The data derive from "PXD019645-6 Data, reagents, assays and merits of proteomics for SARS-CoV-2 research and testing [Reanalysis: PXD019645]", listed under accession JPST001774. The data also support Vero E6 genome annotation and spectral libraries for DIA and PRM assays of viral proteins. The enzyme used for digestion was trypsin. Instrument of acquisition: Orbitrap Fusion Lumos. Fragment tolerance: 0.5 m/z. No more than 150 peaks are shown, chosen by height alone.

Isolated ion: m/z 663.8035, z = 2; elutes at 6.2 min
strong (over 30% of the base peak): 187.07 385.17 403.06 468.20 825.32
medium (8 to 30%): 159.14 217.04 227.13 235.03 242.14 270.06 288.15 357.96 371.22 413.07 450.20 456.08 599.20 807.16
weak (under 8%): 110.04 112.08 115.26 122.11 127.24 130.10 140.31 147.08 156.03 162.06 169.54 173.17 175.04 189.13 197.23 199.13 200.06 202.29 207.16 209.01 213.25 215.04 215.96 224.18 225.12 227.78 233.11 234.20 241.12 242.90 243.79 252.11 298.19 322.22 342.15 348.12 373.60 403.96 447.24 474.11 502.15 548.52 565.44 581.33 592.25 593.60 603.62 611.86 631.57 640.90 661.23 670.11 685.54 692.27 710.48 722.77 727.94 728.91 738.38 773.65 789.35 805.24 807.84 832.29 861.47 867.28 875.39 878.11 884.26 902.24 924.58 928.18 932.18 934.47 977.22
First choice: DATDVPEMPHSK
Posterior probability: 99%
Modifications: none
Error: +0.2 ppm
Intensity explained: 60%
Cleavages seen: 7 of 11
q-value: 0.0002
Observed mass: 1325.592 Da
Order not fixed by the main ion series: D1-A2, P6-M8, H10-S11
Matched peaks: 147.08 = y1; 371.22 = y3; 468.20 = y4; 825.32 = y7; 413.07 = y7(2+); 187.07 = b2; 288.15 = b3; 403.06 = b4; 502.15 = b5; 217.04 = y2-NH3; 450.20 = y4-H2O; 270.06 = b3-H2O; 385.17 = b4-H2O; 159.14 = a2; 474.11 = a5; 599.20 = y5 or b6; 110.04 = immonium H; 403.96 = b4 iso1